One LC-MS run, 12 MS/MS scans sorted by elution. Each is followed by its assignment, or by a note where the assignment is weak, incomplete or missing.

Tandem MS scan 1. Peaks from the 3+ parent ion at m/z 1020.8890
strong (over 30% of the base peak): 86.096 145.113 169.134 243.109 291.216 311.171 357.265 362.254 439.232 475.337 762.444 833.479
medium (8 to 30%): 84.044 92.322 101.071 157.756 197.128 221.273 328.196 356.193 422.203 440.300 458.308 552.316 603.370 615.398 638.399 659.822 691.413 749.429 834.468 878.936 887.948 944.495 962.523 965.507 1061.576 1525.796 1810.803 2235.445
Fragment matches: 291.216 (y1 +K(+144.10)); 362.254 (y2 +A); 475.337 (y3 +I); 691.413 (y5 +TD); 762.444 (y6 +A); 833.479 (y7 +A); 962.523 (y8 +E); 1061.576 (y9 +V); 357.265 (b2 +(+144.10)-LV); 458.308 (b3 +T); 749.429 (b5 +YQ); 965.507 (b7 +TD); 440.300 (b3-H2O); 603.370 (b4-H2O); 169.134 (PV-CO internal); 197.128 (PV internal); 243.109 (NQ internal); 311.171 (PVN internal); 356.193 (NQI internal); 439.232 (QPVN internal); 552.316 (PVNQI internal); 84.044 (immonium E-H2O); 86.096 (immonium L/I); 101.071 (immonium Q)
Possible identities:
  (+144.10)-LVTYQTDANGQPVNQILVEAATDIAK(+144.10) (90%)
Mods: an iTRAQ 4-plex tag on the N-terminus and an iTRAQ 4-plex tag on K26
Cleavages seen: 12 of 25
Neutral mass: 3059.645 Da
Stretches of unproven order: L1-V2, Y4-Q5, T6-D7, A8-L17, T22-D23

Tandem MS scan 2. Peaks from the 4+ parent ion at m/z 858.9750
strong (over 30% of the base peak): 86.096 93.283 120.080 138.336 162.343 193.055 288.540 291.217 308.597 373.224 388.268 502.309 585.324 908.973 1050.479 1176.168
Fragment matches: 291.217 (y1 +K(+144.10)); 388.268 (y2 +P); 502.309 (y3 +N); 373.224 (b2 +(+144.10)-LD); 585.324 (b9^2); 908.973 (b16^2); 86.096 (immonium L/I); 120.080 (immonium F)
Possible identities:
  (+144.10)-LDLQNGRIDGVFGDTAVVTEWLK(+144.10)DNPK(+144.10) (60%)
Neutral mass: 3431.871 Da

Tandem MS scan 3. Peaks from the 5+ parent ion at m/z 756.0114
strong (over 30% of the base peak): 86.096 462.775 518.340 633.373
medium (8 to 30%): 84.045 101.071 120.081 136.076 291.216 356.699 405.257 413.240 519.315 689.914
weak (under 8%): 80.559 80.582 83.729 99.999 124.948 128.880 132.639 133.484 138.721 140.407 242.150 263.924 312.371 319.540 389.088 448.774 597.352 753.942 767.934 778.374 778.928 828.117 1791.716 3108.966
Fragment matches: 291.216 (y1 +K(+144.10)); 405.257 (y2 +N); 518.340 (y3 +L); 356.699 (b5^2); 413.240 (b6^2 +L); 462.775 (b7^2 +V); 519.315 (b8^2 +L); 633.373 (b10^2 +LD); 689.914 (b11^2 +L); 753.942 (b12^2 +Q); 242.150 (LQ internal); 84.045 (immonium E-H2O); 86.096 (immonium L/I); 101.071 (immonium Q); 136.076 (immonium Y)
Possible identities:
  (+144.10)-IYPHGLVLLDLQSYDGDAQGK(+144.10)EEIDSILNK(+144.10) (90%)
Mods: an iTRAQ 4-plex tag on the N-terminus, an iTRAQ 4-plex tag on K21 and an iTRAQ 4-plex tag on K30
Cleavages seen: 10 of 29
Neutral mass: 3775.021 Da
Stretches of unproven order: I1-G5, L9-D10, S13-I27

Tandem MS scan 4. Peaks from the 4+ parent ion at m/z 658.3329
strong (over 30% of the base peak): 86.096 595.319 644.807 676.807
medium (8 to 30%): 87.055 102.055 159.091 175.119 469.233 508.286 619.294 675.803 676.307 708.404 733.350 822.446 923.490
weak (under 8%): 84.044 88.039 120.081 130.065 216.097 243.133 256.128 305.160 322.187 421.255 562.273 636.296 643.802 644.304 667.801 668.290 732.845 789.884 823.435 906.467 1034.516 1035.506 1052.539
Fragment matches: 175.119 (y1 +R); 322.187 (y2 +F); 421.255 (y3 +V); 508.286 (y4 +S); 595.319 (y5 +S); 708.404 (y6 +L); 822.446 (y7 +N); 923.490 (y8 +T); 1052.539 (y9 +E); 469.233 (b5^2); 562.273 (b6^2 +W); 619.294 (b7^2 +N); 676.807 (b8^2 +D); 733.350 (b9^2 +I); 789.884 (b10^2 +I); 305.160 (y2-NH3); 906.467 (y8-NH3); 1034.516 (y9-H2O); 1035.506 (y9-NH3); 667.801 (b8-H2O^2); 668.290 (b8-NH3^2); 216.097 (TN internal); 243.133 (IE internal); 84.044 (immonium E-H2O); 86.096 (immonium L/I); 87.055 (immonium N); 88.039 (immonium D); 102.055 (immonium E); 120.081 (immonium F); 159.091 (immonium W)
Possible identities:
  (+144.10)-M(+15.99)K(+144.10)DEEWNDIIETNLSSVFR (98%)
Mods: an iTRAQ 4-plex tag on the N-terminus, oxidation on M1 and an iTRAQ 4-plex tag on K2
Cleavages seen: 14 of 18
Neutral mass: 2629.302 Da
Stretches of unproven order: M1-E5

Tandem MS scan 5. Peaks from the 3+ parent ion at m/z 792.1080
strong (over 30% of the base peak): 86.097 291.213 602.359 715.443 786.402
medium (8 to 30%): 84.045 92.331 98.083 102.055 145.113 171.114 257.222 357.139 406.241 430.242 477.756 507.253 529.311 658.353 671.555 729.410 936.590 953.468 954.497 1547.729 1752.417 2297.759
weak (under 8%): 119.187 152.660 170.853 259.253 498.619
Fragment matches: 291.213 (y1 +K(+144.10)); 406.241 (y2 +D); 602.359 (y4 +PV); 715.443 (y5 +L); 430.242 (b3 +(+144.10)-GID); 529.311 (b4 +V); 658.353 (b5 +E); 786.402 (b6 +Q); 954.497 (b8-H2O); 84.045 (immonium E-H2O); 86.097 (immonium L/I); 102.055 (immonium E)
Possible identities:
  (+144.10)-GIDVEQVSVVINFDLPVDK(+144.10) (90%)
Mods: an iTRAQ 4-plex tag on the N-terminus and an iTRAQ 4-plex tag on K19
Cleavages seen: 8 of 18
Neutral mass: 2373.302 Da
Stretches of unproven order: G1-D3, V7-D14, P16-V17

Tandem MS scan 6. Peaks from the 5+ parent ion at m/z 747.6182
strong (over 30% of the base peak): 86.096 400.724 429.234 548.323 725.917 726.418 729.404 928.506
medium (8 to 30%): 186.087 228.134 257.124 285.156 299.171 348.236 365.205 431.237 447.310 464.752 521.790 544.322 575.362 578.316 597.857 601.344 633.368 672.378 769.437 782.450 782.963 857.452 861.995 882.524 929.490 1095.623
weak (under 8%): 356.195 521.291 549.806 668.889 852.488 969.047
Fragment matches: 348.236 (y2 +GK(+144.10)); 447.310 (y3 +V); 575.362 (y4 +Q); 769.437 (y6 +GH); 882.524 (y7 +I); 1095.623 (y10 +GGV); 548.323 (y10^2); 597.857 (y11^2 +V); 633.368 (y12^2 +A); 668.889 (y13^2 +A); 725.917 (y15^2 +GG); 782.450 (y16^2 +L); 431.237 (b3 +(+144.10)-NTA); 544.322 (b4 +I); 601.344 (b5 +G); 672.378 (b6 +A); 729.404 (b7 +G); 857.452 (b9 +AG); 928.506 (b10 +A); 852.488 (y18-H2O^2); 186.087 (GAG internal); 228.134 (QV internal); 257.124 (GAGA internal); 285.156 (QVG internal); 299.171 (IGAG internal); 429.234 (VLTD internal); 86.096 (immonium L/I); 726.418 (y15^2+i)
Possible identities:
  (+144.10)-NTAIGAGAGALGGAVLTDGSTLGTLGGAAVGGVIGHQVGK(+144.10) (90%)
Mods: an iTRAQ 4-plex tag on the N-terminus and an iTRAQ 4-plex tag on K40
Cleavages seen: 18 of 39
Neutral mass: 3733.055 Da
Stretches of unproven order: N1-A3, A8-G9, L11-T24, G31-V33, G35-H36, G39-K40

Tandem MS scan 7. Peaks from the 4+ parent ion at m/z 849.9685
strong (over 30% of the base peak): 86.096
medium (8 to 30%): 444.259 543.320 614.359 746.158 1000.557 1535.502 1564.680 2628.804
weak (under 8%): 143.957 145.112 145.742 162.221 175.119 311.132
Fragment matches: 175.119 (y1 +R); 543.320 (y5); 1000.557 (y18^2); 444.259 (b3 +(+144.10)-EVA); 614.359 (b5 +LG); 86.096 (immonium L/I)
Possible identities:
  (+144.10)-EVALGENGIIEGAK(+144.10)PGTVLIDMSSIAPLASR (60%)
Neutral mass: 3395.845 Da

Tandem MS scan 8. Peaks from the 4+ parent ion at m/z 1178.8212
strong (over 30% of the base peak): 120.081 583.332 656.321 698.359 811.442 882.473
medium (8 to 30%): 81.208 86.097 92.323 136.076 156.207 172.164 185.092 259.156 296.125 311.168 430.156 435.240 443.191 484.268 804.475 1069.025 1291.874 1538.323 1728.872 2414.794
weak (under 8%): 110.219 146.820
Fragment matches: 435.240 (y3 +PYR); 804.475 (y5 +PK(+144.10)); 259.156 (b1 +(+144.10)-N); 484.268 (b3 +PQ); 583.332 (b4 +V); 698.359 (b5 +D); 811.442 (b6 +I); 882.473 (b7 +A); 185.092 (PS internal); 430.156 (AEDN internal); 86.097 (immonium L/I); 120.081 (immonium F); 136.076 (immonium Y)
Possible identities:
  (+144.10)-NPQVDIAEDNAFFPSEYSLSQYTSPVSDLDGVDYPK(+144.10)PYR (60%)
Neutral mass: 4711.256 Da

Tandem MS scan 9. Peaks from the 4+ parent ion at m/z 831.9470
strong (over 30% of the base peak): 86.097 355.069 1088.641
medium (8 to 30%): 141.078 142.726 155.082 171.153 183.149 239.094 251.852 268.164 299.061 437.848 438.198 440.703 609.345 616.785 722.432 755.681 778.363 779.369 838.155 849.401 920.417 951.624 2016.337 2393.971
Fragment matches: 609.345 (y5); 722.432 (y6 +L); 1088.641 (y10); 778.363 (b7); 849.401 (b8 +A); 268.164 (GPL internal); 438.198 (PDGPA internal); 86.097 (immonium L/I)
Possible identities:
  (+144.10)-STSASAEAAPDGPALEEAAGPLVPGLVLGGFGK(+144.10) (60%)
Neutral mass: 3323.759 Da

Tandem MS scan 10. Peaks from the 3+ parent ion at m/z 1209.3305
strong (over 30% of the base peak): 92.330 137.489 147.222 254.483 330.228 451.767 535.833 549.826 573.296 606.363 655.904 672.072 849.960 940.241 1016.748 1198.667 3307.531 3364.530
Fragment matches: 1198.667 (y11); 573.296 (b4); 451.767 (b6^2 +GK(+144.10)); 549.826 (b8^2 +PV); 606.363 (b9^2 +I); 655.904 (b10^2 +V); 849.960 (b14-NH3^2); 330.228 (GK(+144.10) internal)
Possible identities:
  (+144.10)-AELDGK(+144.10)PVIVC(+57.02)STGIGGPSTSIAVEELAQLGIR (60%)
Neutral mass: 3624.970 Da

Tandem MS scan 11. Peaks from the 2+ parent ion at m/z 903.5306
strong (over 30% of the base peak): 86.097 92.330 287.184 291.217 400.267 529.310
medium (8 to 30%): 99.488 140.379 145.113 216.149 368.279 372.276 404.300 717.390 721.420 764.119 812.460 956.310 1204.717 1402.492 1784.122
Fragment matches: 291.217 (y1 +K(+144.10)); 404.300 (y2 +L); 721.420 (y5 +TES); 216.149 (b1 +(+144.10)-A); 287.184 (b2 +A); 400.267 (b3 +L); 529.310 (b4 +E); 717.390 (b6 +ST); 812.460 (b7-H2O); 372.276 (a3); 86.097 (immonium L/I)
Possible identities:
  (+144.10)-AALESTLAAITESLK(+144.10) (99%)
Mods: an iTRAQ 4-plex tag on the N-terminus and an iTRAQ 4-plex tag on K15
Cleavages seen: 8 of 14
Neutral mass: 1805.047 Da
Stretches of unproven order: S5-T6, L7-I10, T11-S13

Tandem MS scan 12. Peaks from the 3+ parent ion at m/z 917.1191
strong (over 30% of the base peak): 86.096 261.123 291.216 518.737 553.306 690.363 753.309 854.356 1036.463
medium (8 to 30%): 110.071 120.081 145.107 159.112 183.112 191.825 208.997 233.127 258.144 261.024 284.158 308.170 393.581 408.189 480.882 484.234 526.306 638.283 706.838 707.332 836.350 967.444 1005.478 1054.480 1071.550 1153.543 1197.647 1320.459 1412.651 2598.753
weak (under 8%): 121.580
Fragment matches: 291.216 (y1 +K(+144.10)); 553.306 (y3 +FD); 690.363 (y4 +H); 1005.478 (y6 +WE); 1412.651 (y9 +PYF); 706.838 (y9^2); 308.170 (b1 +(+144.10)-Y); 638.283 (b4 +SNE); 753.309 (b5 +D); 854.356 (b6 +T); 967.444 (b7 +L); 1054.480 (b8 +S); 1153.543 (b9 +V); 836.350 (b6-H2O); 1036.463 (b8-H2O); 233.127 (PY-CO internal); 258.144 (SVA internal); 261.123 (PY internal); 408.189 (PYF internal); 86.096 (immonium L/I); 110.071 (immonium H); 120.081 (immonium F); 145.107 (tag ion)
Possible identities:
  (+144.10)-YSNEDTLSVALPYFWEHFDK(+144.10) (99%)
Mods: an iTRAQ 4-plex tag on the N-terminus and an iTRAQ 4-plex tag on K20
Cleavages seen: 12 of 19
Neutral mass: 2748.335 Da
Stretches of unproven order: S2-E4, A10-L11, P12-F14, W15-E16, F18-D19

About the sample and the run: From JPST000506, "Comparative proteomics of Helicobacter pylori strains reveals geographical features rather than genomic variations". Recorded for this sample: organism: Helicobacter pylori. Protein cleavage by trypsin.